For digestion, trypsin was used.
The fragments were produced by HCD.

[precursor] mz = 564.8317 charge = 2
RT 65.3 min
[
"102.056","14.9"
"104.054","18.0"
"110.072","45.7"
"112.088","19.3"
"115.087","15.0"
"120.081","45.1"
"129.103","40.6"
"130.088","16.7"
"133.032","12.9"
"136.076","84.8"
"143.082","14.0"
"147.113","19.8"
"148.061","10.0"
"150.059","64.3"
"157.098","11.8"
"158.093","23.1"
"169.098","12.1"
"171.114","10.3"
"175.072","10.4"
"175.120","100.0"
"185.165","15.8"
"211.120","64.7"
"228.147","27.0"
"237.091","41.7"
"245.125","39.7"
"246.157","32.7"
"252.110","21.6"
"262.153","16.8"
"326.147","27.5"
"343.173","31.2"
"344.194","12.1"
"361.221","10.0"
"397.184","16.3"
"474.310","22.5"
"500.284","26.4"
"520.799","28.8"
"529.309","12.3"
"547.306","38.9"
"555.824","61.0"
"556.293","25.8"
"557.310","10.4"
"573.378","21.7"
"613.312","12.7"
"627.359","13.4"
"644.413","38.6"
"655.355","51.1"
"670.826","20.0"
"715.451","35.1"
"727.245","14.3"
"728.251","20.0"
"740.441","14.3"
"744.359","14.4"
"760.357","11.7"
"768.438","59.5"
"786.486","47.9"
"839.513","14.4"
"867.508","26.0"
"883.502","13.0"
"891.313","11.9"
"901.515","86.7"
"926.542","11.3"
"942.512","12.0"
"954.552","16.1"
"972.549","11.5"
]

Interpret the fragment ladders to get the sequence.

Precursor neutral mass is 1127.649 Da (m/z 564.8317, charge state 2+).

Take water plus a proton (19.018) as the start and read the y series from the C-terminus:
y1 175.120: +156.102 = R
y2 262.153: +87.033 = S
y3 361.221: +99.068 = V
y4 474.310: +113.089 = L/I
y5 573.378: +99.068 = V
y6 644.413: +71.035 = A
y7 715.451: +71.038 = A
y8 786.486: +71.035 = A
y9 901.515: +115.029 = D
What is left from the last y ion to MH+: 227.14 = a gap, perhaps A + R, or L/I + N, or Q + V

b fragments, read from the N-terminus, starting with one proton (1.007):
b2 228.147: +227.140 = a gap, perhaps A + R, or L/I + N, or Q + V
b3 343.173: +115.026 = D
b(n) 556.293: +213.120 = a gap, perhaps G + R, or N + V
b(n) 655.355: +99.062 = V
b(n) 768.438: +113.083 = L/I
b(n) 867.508: +99.070 = V
b(n) 954.552: +87.044 = S
Interval from the last b ion to the full peptide (MH+ less H2O): 156.09 = R

Together the steps give <gap 227.140>DAAAVLVSR, with each open stretch written as its mass. Leu and Ile weigh the same, so both are written L.

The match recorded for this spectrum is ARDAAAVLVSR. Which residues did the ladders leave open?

The gap of 227.140 is AR, calculated 227.138.
Peptide mass: 1127.641 Da (calculated).

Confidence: 99%
Peak annotations: 175.120 y1, 901.515 y9, 211.120 b2-NH3, 555.824 p-H2O²⁺, 768.438 b8, 655.355 b7, 786.486 y8, 245.125 y2-NH3, 644.413 y6, 715.451 y7, 343.173 b3, 520.799 y10-NH3²⁺, 326.147 b3-NH3, 228.147 b2, 867.508 b9, 556.293 b6, 158.093 y1-NH3, 474.310 y4, 573.378 y5, 112.088 R-NH3 immonium, 262.153 y2, 397.184 b4-NH3, 954.552 b10, 115.087 internal AA-CO, 839.513 a9, 740.441 a8, 143.082 internal AA, 627.359 a7, 883.502 y9-H2O, 529.309 y10²⁺, 344.194 y3-NH3, 926.542 a10, 171.114 internal AV, 361.221 y3